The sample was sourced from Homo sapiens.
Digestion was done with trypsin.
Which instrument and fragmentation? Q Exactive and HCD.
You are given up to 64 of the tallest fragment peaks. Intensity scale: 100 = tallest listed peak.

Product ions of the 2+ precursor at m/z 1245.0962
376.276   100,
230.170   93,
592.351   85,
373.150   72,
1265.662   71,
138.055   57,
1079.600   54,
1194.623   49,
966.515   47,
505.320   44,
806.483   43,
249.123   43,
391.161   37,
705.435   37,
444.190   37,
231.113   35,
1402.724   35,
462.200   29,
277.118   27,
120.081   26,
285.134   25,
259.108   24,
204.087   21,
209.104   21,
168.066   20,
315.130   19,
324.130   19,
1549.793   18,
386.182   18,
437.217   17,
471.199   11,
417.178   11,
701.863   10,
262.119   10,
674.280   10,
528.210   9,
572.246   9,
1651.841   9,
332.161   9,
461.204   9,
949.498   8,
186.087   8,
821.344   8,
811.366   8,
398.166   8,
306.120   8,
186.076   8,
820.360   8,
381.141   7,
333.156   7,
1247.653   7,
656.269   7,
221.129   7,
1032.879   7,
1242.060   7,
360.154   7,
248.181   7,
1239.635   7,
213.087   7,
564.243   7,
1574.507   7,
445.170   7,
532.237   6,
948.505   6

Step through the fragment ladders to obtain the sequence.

The precursor, m/z 1245.0962 with charge state 2+, has neutral mass 2488.178 Da.

y ladder from the C-terminus, baseline water + proton = 19.018:
y1 376.276: +357.258 = K(+229.16)
y2 505.320: +129.044 = E
y3 592.351: +87.031 = S
y4 705.435: +113.084 = L/I
y5 806.483: +101.048 = T
y6 966.515: +160.032 = C(+57.02)
y7 1079.600: +113.085 = L/I
y8 1194.623: +115.023 = D
y9 1265.662: +71.039 = A
y10 1402.724: +137.062 = H
y11 1549.793: +147.069 = F
What is left from the last y ion to MH+: 939.39 = a gap of unknown composition

Stepping through the b ions from the N-terminus, beginning from a proton (1.007):
b2 277.118: +276.111 = possibly E + F (order not shown)
b3 391.161: +114.043 = N
b4 462.200: +71.039 = A

b 462.200 plus y 1549.793 differs from the neutral mass plus two protons by 478.20 = a gap of unknown composition

That gives <276.111>NA<478.20>FHADLC(cam)TLSEK(tmt); these steps do not settle the rest. L is written for L/I.

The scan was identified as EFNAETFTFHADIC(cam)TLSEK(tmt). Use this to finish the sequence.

EF weighs 276.111, for the gap of 276.111.
ETFT weighs 478.206, for the gap of 478.20.
The peptide's calculated mass is 2488.178 Da.

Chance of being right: 0.99
Labelled peaks:
y1 376.276
y2 505.320
y3 592.351
y4 705.435
y5 806.483
y6 966.515
y7 1079.600
y8 1194.623
y9 1265.662
y10 1402.724
y10²⁺ 701.863
y11 1549.793
b2 277.118
b3 391.161
b4 462.200
y6-H2O 948.505
y9-H2O 1247.653
b2-H2O 259.108
b3-H2O 373.150
b4-H2O 444.190
b4-NH3 445.170
b6-H2O 674.280
b7-H2O 821.344
a2 249.123
int. NA 186.087
int. HA 209.104
int. FN 262.119
int. FH 285.134
int. NAE 315.130
int. HAD 324.130
int. FNA 333.156
int. TFH 386.182
int. HADI 437.217
int. FHAD 471.199
imm F 120.081
whole tag 230.170